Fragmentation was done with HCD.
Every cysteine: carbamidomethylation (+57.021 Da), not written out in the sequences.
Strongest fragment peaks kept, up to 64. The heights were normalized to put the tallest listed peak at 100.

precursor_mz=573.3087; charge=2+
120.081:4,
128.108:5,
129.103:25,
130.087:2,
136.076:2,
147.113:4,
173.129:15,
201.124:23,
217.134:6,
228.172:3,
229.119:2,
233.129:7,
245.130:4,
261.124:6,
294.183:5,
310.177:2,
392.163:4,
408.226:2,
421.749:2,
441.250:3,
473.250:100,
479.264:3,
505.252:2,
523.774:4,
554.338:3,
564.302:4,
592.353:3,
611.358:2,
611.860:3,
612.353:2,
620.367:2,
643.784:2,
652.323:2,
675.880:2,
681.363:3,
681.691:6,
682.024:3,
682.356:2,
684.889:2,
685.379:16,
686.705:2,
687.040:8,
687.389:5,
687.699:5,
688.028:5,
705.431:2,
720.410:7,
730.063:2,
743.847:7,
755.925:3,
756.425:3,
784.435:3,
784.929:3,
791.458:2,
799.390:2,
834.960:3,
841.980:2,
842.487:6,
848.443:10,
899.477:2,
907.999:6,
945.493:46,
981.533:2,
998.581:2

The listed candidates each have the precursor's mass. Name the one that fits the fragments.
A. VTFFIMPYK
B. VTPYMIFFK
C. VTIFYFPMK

Best fit: B
Matches among the b and y ions: 6 for A, 10 for B and 5 for C.

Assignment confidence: near certain
Peak identities: 147.113 y1; 294.183 y2; 441.250 y3; 554.338 y4; 685.379 y5; 848.443 y6; 945.493 y7; 473.250 y7++; 523.774 y8++; 201.124 b2; 129.103 y1-H2O; 130.087 y1-NH3; 173.129 a2; 564.302 p-H2O++; 233.129 internal PY-CO; 261.124 internal PY; 392.163 internal PYM; 505.252 internal PYMI; 652.323 internal PYMIF; 799.390 internal PYMIFF; 120.081 immonium F; 136.076 immonium Y